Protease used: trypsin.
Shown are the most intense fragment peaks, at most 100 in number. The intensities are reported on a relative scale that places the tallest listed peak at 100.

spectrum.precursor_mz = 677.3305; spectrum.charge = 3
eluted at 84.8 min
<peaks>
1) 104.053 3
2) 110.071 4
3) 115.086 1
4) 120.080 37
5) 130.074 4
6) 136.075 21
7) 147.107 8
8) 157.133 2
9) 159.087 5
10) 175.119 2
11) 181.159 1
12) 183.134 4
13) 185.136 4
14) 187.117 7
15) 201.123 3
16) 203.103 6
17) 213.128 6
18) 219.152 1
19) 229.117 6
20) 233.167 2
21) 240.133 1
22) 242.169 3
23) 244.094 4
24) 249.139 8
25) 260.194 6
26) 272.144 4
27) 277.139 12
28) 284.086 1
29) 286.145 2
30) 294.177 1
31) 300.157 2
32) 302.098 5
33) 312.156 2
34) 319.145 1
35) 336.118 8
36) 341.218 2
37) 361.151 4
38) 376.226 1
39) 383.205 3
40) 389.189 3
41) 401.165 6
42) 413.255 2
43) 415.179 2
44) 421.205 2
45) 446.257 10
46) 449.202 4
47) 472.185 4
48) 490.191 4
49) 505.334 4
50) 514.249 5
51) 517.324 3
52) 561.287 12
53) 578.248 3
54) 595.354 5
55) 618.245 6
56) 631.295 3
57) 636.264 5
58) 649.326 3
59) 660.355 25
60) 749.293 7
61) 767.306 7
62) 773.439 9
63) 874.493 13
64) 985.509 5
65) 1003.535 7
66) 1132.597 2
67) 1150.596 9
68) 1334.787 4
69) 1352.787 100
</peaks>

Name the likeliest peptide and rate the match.
- ENYTQMIFETIVDGEIK (prob. 99%)

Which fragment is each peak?
104.053: immonium M
120.080: immonium F
136.075: immonium Y
244.094: b2
260.194: y2
272.144: y5-H2O 2+
284.086: internal DGE-H2O
300.157: internal GEI
302.098: internal DGE
361.151: internal TQM
401.165: internal VDGE
415.179: internal DGEI
446.257: y4
490.191: b4-H2O
561.287: y5
618.245: b5-H2O
636.264: b5
660.355: y6
749.293: b6-H2O
767.306: b6
773.439: y7
874.493: y8
985.509: y9-H2O
1003.535: y9
1132.597: y10-H2O
1150.596: y10

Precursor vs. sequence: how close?
Since the calculated m/z is 677.3311, the error works out to -0.9 ppm.